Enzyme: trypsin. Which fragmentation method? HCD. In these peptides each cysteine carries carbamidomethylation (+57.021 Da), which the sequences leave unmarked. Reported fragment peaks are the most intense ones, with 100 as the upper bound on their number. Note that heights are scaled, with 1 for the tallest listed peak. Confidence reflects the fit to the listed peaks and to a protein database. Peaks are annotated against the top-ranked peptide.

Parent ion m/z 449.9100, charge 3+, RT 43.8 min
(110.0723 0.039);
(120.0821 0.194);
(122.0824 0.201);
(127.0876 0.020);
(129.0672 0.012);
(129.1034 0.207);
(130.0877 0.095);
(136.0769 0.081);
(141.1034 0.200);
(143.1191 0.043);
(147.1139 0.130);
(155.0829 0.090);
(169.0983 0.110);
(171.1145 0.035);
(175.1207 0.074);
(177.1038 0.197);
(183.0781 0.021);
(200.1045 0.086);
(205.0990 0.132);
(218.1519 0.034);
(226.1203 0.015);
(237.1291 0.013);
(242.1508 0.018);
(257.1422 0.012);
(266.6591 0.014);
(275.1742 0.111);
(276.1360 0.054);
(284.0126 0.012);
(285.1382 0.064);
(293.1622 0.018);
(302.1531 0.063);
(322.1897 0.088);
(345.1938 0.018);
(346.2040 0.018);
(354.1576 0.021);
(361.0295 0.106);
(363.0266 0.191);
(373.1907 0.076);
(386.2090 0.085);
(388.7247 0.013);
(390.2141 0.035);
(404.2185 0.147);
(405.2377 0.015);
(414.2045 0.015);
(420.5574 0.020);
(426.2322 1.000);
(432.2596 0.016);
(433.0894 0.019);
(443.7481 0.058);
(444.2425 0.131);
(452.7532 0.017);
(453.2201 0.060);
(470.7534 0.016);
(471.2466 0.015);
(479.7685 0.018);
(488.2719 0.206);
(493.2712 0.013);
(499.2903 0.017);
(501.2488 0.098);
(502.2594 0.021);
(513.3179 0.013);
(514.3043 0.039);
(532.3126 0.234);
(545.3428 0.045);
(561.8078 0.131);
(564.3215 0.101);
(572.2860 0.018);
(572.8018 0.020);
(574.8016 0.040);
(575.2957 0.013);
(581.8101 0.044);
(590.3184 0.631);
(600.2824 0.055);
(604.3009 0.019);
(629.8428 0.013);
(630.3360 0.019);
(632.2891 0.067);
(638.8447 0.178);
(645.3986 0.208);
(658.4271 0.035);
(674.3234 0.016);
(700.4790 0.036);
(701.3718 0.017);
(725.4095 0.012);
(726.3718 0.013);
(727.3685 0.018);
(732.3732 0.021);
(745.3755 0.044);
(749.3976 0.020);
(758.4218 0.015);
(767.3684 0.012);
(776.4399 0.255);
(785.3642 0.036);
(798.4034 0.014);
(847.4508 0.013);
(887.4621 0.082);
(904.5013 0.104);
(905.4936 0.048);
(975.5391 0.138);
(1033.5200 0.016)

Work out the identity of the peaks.
147.1139 y1 +K; 218.1519 y2 +A; 275.1742 y3 +G; 404.2185 y4 +E; 532.3126 y5 +K; 266.6591 y5++; 645.3986 y6 +L; 776.4399 y7 +M; 388.7247 y7++; 904.5013 y8 +Q; 452.7532 y8++; 975.5391 y9 +A; 488.2719 y9++; 561.8078 y10++ +F; 590.3184 y11++ +G; 638.8447 y12++ +P; 426.2322 y12+++; 169.0983 b2 +AP; 226.1203 b3 +G; 373.1907 b4 +F; 572.2860 b6 +AQ; 129.1034 y1-H2O; 130.0877 y1-NH3; 386.2090 y4-H2O; 514.3043 y5-H2O; 443.7481 y8-H2O++; 444.2425 y8-NH3++; 581.8101 y11-NH3++; 629.8428 y12-H2O++; 630.3360 y12-NH3++; 798.4034 b8-H2O; 141.1034 a2; 345.1938 a4; 127.0876 int PG-CO; 129.0672 int GA; 155.0829 int PG; 177.1038 int GF-CO; 200.1045 int AQ; 205.0990 int GF; 276.1360 int GFA; 302.1531 int PGF; 501.2488 int PGFAQ; 632.2891 int PGFAQM; 120.0821 Imm-F

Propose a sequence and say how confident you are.
APGFAQMLKEGAK
Confidence: 99%
Alternatives: none found